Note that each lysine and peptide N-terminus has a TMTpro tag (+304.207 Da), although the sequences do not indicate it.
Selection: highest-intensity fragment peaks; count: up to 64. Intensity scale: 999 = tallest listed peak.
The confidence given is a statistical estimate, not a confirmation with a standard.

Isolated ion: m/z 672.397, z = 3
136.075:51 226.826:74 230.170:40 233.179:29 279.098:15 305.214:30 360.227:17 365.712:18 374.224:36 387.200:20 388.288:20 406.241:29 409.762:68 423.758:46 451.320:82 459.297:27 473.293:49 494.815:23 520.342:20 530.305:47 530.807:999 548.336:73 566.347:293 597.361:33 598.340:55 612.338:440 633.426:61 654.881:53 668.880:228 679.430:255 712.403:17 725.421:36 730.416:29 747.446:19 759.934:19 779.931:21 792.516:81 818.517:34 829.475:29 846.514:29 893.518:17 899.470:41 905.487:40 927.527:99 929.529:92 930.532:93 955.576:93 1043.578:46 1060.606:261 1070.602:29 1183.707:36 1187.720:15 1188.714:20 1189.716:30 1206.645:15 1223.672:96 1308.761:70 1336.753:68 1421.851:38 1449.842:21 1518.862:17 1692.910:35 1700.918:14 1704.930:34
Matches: {"RAQSVVDYLIS[+27.9949]K": 0.90}
Modifications: formylation on S11; Molecular formula: C78[13C]14H153N19[15N]4O26; Monoisotopic mass: 2014.1708 Da; Cleavages seen: 8 of 11; Precursor neutral mass: 2014.169 Da; Order not shown by the fragments: R1-S4
What each peak is:
* 530.807 = b7++
* 612.338 = b8++
* 566.347 = y2+
* 1060.606 = b7+
* 679.430 = y3+
* 668.880 = b9++
* 1223.672 = b8+
* 955.576 = y5+
* 451.320 = y1+
* 792.516 = y4+
* 548.336 = y2-H2O+
* 1308.761 = a9+
* 1336.753 = b9+
* 136.075 = Imm-Y
* 473.293 = b6++
* 423.758 = b5++
* 1043.578 = b7-NH3+
* 1421.851 = a10+
* 725.421 = b10++
* 374.224 = b4++
* 818.517 = a5+
* 305.214 = whole tag
* 730.416 = b4-NH3+
* 1070.602 = y6+
* 846.514 = b5+
* 1449.842 = b10+
* 747.446 = b4+
* 365.712 = b4-NH3++
* 279.098 = internal DY
* 1206.645 = b8-NH3+

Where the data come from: The protease used was trypsin. Mass spectrometer used: Orbitrap Fusion Lumos.